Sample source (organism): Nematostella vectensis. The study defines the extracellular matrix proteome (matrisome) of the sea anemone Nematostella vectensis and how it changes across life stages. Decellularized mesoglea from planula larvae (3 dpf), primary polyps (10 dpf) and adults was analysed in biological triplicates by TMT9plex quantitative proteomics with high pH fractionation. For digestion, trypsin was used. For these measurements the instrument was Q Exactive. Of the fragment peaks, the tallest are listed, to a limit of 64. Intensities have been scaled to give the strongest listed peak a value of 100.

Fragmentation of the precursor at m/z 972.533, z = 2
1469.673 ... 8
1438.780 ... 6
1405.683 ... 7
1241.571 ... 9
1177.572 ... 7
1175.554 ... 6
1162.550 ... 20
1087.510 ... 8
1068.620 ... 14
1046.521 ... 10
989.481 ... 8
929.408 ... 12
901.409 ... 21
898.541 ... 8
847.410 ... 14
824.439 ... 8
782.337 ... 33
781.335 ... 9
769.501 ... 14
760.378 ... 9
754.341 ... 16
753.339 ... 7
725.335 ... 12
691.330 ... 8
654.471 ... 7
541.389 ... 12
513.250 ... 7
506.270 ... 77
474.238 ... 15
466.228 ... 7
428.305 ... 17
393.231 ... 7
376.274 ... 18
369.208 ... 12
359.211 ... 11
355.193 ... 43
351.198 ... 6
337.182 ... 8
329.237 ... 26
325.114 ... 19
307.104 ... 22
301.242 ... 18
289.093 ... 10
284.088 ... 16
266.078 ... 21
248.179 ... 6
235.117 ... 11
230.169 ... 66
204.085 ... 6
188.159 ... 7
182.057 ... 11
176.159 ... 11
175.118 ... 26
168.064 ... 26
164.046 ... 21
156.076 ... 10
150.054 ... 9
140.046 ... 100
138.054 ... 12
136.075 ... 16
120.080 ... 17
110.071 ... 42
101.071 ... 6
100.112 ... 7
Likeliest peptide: (tmt)-VVILDEPTAGVDPYAR
Estimated probability: 0.99
PTMs: a TMT 6/10/11-plex tag on the N-terminus | Explained intensity: 30% | Bond coverage: 8 of 15 | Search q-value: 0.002 | Source protein: ABC transporter domain-containing protein (NEMVEDRAFT_v1g87844, A7RNL9) | Location: 524-539 | Taxon: Nematostella vectensis | Order taken from the database: P7-D12, P13-A15
Peaks accounted for:
175.12 y1
506.27 y4
1046.52 y10
1175.55 y11
329.24 b1
428.31 b2
541.39 b3
654.47 b4
769.50 b5
898.54 b6
1438.78 b12
466.23 y9-H2O++
301.24 a1
136.08 imm(Y)
230.17 tag ion